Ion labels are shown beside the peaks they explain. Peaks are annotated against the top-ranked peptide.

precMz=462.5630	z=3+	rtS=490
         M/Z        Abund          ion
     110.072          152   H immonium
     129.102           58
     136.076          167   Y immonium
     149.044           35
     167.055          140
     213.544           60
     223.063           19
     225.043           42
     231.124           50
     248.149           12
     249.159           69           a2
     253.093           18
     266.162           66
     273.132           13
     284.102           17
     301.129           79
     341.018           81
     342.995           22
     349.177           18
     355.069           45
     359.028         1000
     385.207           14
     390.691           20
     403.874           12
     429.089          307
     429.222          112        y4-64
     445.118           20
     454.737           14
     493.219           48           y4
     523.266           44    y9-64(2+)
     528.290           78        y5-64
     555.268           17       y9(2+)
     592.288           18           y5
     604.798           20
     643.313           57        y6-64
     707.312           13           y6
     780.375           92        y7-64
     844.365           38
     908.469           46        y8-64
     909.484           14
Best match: IYHKHDVGNM[Oxidation]R (prob. 99%)
Calculated mass: 1384.6670 Da
Share of listed intensity explained: 29%
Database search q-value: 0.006
Protein match: Vitellogenin domain-containing protein (DPMN_192633, A0A9D4BFA6)
Taxon: Dreissena polymorpha

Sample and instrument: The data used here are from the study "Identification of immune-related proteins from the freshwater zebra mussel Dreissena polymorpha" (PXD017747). Organism: Dreissena polymorpha. Protease for the digest: trypsin. Data were collected on Q Exactive HF.